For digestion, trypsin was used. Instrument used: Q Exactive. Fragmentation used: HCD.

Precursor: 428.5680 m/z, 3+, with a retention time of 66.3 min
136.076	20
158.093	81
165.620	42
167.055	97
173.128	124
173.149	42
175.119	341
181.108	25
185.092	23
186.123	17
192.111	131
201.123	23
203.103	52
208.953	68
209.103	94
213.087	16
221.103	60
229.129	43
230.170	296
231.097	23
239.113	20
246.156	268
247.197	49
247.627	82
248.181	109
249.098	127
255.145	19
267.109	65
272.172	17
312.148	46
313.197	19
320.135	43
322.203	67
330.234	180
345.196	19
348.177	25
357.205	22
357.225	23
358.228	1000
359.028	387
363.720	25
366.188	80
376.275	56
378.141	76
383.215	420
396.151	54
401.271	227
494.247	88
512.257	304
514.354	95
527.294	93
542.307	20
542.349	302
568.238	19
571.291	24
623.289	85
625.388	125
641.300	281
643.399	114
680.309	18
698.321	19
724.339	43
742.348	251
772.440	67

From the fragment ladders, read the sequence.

Precursor record: m/z 428.5680 | charge 3+ | neutral mass 1282.682 Da.

Stepping through the y ions from the C-terminus, beginning from water plus a proton (19.018):
y1 175.119: +156.101 = R
y2 246.156: +71.037 = A
y3 383.215: +137.059 = H
y4 512.257: +129.042 = E
y5 641.300: +129.043 = E
y6 742.348: +101.048 = T
Step from the final y ion to the whole peptide (MH+): 541.34 = a gap of unknown composition

Beginning at a proton (1.007), read the b ions from the N-terminus:
b1 358.228: +357.221 = Q with the terminal +229.16
b3 542.349: +184.121 = a mass that would fit A + L/I
b4 643.399: +101.050 = T
b5 772.440: +129.041 = E

What the steps support is [TMT6plex]-Q[184.121]TEEHAR; they leave the rest open.

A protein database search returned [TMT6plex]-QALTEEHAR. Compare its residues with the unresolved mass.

- AL: calculated 184.121, observed 184.121
Whole peptide: calculated 1282.683 Da, measured 1282.682.

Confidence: secure
Fragment ions: [(358.228, "b1"), (383.215, "y3"), (175.119, "y1"), (512.257, "y4"), (542.349, "b3"), (230.170, "tag ion"), (641.300, "y5"), (246.156, "y2"), (742.348, "y6"), (401.271, "a2"), (330.234, "a1"), (192.111, "y3++"), (249.098, "int. EH-H2O"), (625.388, "b4-H2O"), (643.399, "b4"), (514.354, "a3"), (209.103, "int. HA"), (494.247, "y4-H2O"), (623.289, "y5-H2O"), (247.627, "y4-H2O++"), (158.093, "y1-NH3"), (366.188, "y3-NH3"), (378.141, "int. EEH-H2O"), (772.440, "b5"), (267.109, "int. EH"), (396.151, "int. EEH"), (203.103, "int. TE-CO"), (312.148, "y5-H2O++"), (229.129, "y2-NH3"), (724.339, "y6-H2O"), (181.108, "int. HA-CO"), (231.097, "int. TE"), (239.113, "int. EH-CO"), (213.087, "int. TE-H2O")]